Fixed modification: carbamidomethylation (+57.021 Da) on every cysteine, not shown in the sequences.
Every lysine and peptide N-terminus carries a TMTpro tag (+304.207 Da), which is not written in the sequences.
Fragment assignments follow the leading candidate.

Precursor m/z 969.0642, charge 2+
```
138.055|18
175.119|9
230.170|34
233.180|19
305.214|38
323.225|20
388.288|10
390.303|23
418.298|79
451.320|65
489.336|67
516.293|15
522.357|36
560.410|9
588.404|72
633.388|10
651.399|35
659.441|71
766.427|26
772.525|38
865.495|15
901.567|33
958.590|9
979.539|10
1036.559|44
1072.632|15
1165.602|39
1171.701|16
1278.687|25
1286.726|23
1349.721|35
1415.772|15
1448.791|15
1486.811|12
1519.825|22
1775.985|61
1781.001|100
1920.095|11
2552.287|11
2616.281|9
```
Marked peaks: 418.298 = b1 | 588.404 = b3 | 659.441 = b4 | 489.336 = b2 | 451.320 = y1 | 1036.559 = y7 | 1165.602 = y8 | 772.525 = b5 | 305.214 = cleaved tag | 522.357 = y2 | 651.399 = y3 | 1349.721 = y10 | 901.567 = b6 | 766.427 = y4 | 1278.687 = y9 | 1286.726 = b10 | 390.303 = a1 | 1519.825 = y12 | 1171.701 = b9 | 865.495 = y5 | 1072.632 = b8 | 1415.772 = b11 | 1448.791 = y11 | 1486.811 = b12 | 633.388 = y3-H2O | 979.539 = y6 | 560.410 = a3 | 958.590 = b7
Candidate: LAVAIEGNVDEAK (confidence 99%)
PTMs: only the fixed ones
Theoretical neutral mass: 1936.1126 Da
Matched intensity: 74%
Bond coverage: 12 of 12
Protein's organism: Python bivittatus
Observed mass: 1936.114 Da

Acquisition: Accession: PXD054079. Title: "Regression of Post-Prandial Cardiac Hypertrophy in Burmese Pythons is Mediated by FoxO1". The sample was taken from Python bivittatus. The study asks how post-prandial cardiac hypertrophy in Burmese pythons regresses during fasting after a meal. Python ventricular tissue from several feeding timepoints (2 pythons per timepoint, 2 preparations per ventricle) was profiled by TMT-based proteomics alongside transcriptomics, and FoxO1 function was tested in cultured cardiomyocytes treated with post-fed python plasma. The peptides result from digestion with trypsin. MS used: Q Exactive HF-X. Note that fragments of known charge are reported as if singly charged.